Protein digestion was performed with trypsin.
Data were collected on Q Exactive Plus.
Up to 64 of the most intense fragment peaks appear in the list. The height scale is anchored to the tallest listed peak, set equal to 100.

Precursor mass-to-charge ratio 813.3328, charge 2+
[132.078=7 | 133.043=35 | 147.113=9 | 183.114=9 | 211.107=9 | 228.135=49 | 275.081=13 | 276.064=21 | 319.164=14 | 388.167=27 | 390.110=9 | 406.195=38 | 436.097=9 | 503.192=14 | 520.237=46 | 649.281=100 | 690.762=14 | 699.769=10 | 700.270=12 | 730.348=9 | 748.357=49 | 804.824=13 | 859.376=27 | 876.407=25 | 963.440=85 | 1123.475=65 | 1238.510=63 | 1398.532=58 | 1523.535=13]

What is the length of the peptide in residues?
14 residues.

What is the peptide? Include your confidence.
{"LNC[+57.0215]DC[+57.0215]SQVENSGDK": "confident, 99%"}

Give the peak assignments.
imm C(cam) 133.043, y1 147.113, b2-NH3 211.107, b2 228.135, NC[+57.0215] internal 275.081, C[+57.0215]D internal 276.064, y3 319.164, b3 388.167, NC[+57.0215]D internal 390.110, y4 406.195, C[+57.0215]DC[+57.0215] internal 436.097, b4 503.192, y5 520.237, y6 649.281, y12-H2O 2+ 690.762, y12 2+ 699.769, y12 2+ isotope 700.270, y7 748.357, parent-NH3 2+ 804.824, y8-NH3 859.376, y8 876.407, y9 963.440, y10 1123.475, y11 1238.510, y12 1398.532

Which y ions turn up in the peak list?
y1, y3, y4, y5, y6, y7, y8, y9, y10, y11 and y12.